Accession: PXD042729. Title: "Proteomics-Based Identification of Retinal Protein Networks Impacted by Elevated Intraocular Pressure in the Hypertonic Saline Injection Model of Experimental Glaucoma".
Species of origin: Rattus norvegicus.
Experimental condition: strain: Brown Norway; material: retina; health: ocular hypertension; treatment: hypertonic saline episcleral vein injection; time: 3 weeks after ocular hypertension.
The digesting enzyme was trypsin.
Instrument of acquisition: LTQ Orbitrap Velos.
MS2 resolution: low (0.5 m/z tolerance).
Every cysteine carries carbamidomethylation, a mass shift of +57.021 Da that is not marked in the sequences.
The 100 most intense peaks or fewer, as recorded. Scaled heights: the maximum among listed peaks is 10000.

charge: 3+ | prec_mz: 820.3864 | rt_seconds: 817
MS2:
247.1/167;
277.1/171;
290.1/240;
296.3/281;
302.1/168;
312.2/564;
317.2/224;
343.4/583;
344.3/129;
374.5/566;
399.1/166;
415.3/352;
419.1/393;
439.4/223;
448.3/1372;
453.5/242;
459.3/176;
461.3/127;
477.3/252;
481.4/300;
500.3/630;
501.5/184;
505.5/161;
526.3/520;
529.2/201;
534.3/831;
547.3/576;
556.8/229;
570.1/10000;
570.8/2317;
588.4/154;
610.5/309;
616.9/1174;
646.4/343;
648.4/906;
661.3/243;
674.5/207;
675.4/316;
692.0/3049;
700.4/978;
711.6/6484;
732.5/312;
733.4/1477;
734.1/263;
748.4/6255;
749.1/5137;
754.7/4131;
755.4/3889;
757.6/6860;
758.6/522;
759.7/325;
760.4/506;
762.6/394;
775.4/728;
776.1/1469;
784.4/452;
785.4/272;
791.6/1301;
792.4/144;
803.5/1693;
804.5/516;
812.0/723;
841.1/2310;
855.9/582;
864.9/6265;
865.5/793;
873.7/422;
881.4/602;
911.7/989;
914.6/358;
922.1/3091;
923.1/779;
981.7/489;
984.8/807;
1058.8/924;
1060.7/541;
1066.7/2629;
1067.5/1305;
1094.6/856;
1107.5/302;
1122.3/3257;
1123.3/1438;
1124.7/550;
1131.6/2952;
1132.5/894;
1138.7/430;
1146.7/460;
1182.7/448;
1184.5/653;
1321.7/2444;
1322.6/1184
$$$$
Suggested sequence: VVECEDGSSDKDARPALETQPR (good)
Mods: only the fixed ones; Elemental formula: C99H163N31O40S; Monoisotopic mass: 2458.1394 Da; Mass error: -0.8 ppm; Cleavages seen: 9 of 21; Protein: Family with sequence similarity 169, member A (Fam169a, A0A8I6G2A6); Protein positions: 392-413; Species: Rattus norvegicus; Neutral mass: 2458.137 Da
Interpreted peaks:
  911.7 y8
  534.3 y9²⁺
  1138.7 y10
  570.1 y10²⁺
  749.1 y13²⁺
  864.9 y16²⁺
  922.1 y17²⁺
  1066.7 y19²⁺
  711.6 y19³⁺
  754.7 y20³⁺
  1321.7 b12
  661.3 b12²⁺
  1094.6 b20²⁺
  1322.6 b12 M+1